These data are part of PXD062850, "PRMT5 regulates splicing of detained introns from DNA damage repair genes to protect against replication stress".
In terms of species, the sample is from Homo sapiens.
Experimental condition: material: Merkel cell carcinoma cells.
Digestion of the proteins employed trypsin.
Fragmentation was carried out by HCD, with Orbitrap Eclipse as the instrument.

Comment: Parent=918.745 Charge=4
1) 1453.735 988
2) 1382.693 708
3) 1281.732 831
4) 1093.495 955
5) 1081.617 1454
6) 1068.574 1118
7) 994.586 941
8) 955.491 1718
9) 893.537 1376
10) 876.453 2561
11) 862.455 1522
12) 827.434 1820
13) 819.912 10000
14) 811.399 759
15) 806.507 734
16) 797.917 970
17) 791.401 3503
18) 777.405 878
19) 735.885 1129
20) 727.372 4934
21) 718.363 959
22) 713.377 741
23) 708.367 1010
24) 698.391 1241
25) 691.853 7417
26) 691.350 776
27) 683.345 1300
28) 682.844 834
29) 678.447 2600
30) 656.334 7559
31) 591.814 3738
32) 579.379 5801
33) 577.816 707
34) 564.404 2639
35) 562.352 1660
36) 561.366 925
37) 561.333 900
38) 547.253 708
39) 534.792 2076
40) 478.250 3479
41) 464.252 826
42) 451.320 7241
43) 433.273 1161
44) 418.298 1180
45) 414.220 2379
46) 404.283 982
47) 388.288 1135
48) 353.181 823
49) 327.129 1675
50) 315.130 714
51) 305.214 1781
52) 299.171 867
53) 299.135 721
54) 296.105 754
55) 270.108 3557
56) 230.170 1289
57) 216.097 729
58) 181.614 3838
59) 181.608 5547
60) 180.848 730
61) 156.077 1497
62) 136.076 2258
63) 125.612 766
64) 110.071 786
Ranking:
#1 [TMTpro]-QQHEQLNEAAQGILTGPGDVSLSTSQVQK[TMTpro] (0.99)
Modifications: a TMTpro tag on the N-terminus and a TMTpro tag on K29
Chemical formula: C144[13C]14H261N41[15N]4O54
Explained intensity: 73%
Bond coverage: 21 of 28
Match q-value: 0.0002
Protein: Microtubule-actin cross-linking factor 1, isoforms 1/2/3/4/5 (MACF1, Q9UPN3)
Residues: 4632-4660
Taxon: Homo sapiens
Ions assigned: y1 451.320, y2 579.379, y3 678.447, y4 806.507, y5 893.537, y6 994.586, y7 1081.617, y9 1281.732, b1 433.273, b2 561.333, b3 698.391, b4 827.434, b4 2+ 414.220, b5 955.491, b5 2+ 478.250, b6 1068.574, b6 2+ 534.792, b7 2+ 591.814, b8 2+ 656.334, b9 1382.693, b9 2+ 691.853, b10 1453.735, b10 2+ 727.372, b11 2+ 791.401, b12 2+ 819.912, b13 2+ 876.453, y2-H2O 561.366, y2-NH3 562.352, b9-H2O 2+ 682.844, b9-NH3 2+ 683.345, b10-H2O 2+ 718.363, b12-NH3 2+ 811.399, internal SQ 216.097, internal PGD 270.108, internal QGI 299.171, internal NEA 315.130, internal GPGD 327.129, imm H 110.071, whole tag 305.214